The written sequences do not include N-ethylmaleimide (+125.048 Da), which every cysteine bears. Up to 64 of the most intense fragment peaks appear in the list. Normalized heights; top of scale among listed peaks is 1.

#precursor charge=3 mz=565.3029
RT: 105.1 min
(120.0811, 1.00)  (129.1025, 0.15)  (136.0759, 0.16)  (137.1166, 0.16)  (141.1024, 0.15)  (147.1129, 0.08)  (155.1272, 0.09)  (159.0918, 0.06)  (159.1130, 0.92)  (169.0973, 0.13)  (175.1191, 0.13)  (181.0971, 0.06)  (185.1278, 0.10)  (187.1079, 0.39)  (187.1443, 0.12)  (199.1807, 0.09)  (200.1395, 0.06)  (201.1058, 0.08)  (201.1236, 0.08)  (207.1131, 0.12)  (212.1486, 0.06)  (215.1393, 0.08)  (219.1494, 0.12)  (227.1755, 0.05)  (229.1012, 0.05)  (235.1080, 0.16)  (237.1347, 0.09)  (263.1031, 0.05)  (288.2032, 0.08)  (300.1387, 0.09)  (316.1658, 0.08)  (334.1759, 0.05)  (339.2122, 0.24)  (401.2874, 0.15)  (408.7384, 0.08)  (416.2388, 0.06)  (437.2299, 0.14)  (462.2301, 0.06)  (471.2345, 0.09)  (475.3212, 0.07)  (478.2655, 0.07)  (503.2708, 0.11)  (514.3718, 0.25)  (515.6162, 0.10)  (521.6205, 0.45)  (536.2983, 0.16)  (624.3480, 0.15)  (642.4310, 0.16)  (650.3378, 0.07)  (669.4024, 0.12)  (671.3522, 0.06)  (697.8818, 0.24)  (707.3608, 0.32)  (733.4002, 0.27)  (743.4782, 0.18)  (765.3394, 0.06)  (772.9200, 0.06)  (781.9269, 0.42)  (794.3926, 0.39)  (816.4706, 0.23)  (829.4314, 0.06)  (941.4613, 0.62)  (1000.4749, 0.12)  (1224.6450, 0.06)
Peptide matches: {"MPAFFNGIFGHK[Label:13C(6)15N(2)]PSK[Label:13C(6)15N(2)]": "99%"}
Modifications: a heavy SILAC label on K12 and a heavy SILAC label on K15
Chemical formula: C68[13C]12H116N16[15N]4O18S
Theoretical neutral mass: 1692.8781 Da
Error: +5.2 ppm
Intensity explained: 38%
From protein: LD05247p (Dmel\CG8839, Q7K2E1)
Taxon: Drosophila melanogaster
Peak identities: imm. F at 120.0811, y1-18 at 137.1166, y1 at 155.1272, a2 at 201.1058, b2 at 229.1012, b3 at 300.1387, PAF internal at 316.1658, y3 at 339.2122, y7^2 at 408.7384, y4 at 475.3212, FGHK[Label:13C(6)15N(2)] internal at 478.2655, y14^3 at 521.6205, y11^2 at 624.3480, y6 at 669.4024, y12^2 at 697.8818, y13^2 at 733.4002, b7 at 765.3394, y14-18^2 at 772.9200, y14^2 at 781.9269, y7 at 816.4706

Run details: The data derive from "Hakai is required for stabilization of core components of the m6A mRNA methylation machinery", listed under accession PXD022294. This sample is of Drosophila melanogaster origin. Conditions of this sample: strain: S2R+; material: cells; silac mix: Hakai knockdown (heavy) vs lacZ control knockdown (light), forward. The digest was prepared with trypsin. Mass spectrometer Q Exactive Plus, fragmentation HCD.